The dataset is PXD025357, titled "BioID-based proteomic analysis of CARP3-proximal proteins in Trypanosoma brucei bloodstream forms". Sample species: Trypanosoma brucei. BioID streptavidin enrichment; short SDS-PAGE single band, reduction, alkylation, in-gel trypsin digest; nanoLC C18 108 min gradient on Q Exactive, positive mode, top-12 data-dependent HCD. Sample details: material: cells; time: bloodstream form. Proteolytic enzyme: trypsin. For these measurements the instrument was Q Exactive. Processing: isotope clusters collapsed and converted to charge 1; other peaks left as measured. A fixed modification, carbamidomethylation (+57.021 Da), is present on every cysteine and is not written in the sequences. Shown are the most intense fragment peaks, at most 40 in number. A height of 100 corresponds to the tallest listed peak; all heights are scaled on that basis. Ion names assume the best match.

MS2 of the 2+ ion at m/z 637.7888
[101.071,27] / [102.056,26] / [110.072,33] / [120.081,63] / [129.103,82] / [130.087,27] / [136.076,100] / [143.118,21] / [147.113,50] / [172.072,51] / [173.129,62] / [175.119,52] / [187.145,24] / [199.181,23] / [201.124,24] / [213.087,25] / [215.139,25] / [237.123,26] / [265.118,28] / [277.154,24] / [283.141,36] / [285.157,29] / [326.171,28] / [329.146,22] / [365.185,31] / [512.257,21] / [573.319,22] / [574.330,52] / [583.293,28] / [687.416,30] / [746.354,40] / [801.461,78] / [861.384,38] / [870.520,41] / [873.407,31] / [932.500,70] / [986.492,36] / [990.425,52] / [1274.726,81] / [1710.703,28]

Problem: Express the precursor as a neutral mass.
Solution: Multiplying (m/z − 1.00728) by 2 gives a neutral mass of 1273.563 Da.

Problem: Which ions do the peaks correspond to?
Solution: 102.056 -> Imm-E, 120.081 -> Imm-F, 129.103 -> y1-H2O, 130.087 -> y1-NH3, 136.076 -> Imm-Y, 147.113 -> y1, 172.072 -> b2, 285.157 -> b3, 365.185 -> y3, 512.257 -> y4, 583.293 -> y5, 746.354 -> y6, 861.384 -> y7, 990.425 -> y8

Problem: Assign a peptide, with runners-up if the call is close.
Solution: NGLEN[+0.9840]YAFSMK
Chance of being right: 99%
Could also be: n/a

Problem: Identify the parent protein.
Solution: Heat shock 70 kDa protein 4 (P11145), residues 543 to 553; number of other genes with the same peptide: 1.

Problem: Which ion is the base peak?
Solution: The identity of the m/z 136.076 peak is Imm-Y: the immonium ion of tyrosine.

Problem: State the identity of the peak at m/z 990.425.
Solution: The peak at m/z 990.425 is the ion y8, which here means the last 8 residues (ENYAFSMK), charge 1+.

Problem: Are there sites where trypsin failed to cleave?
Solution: No missed sites.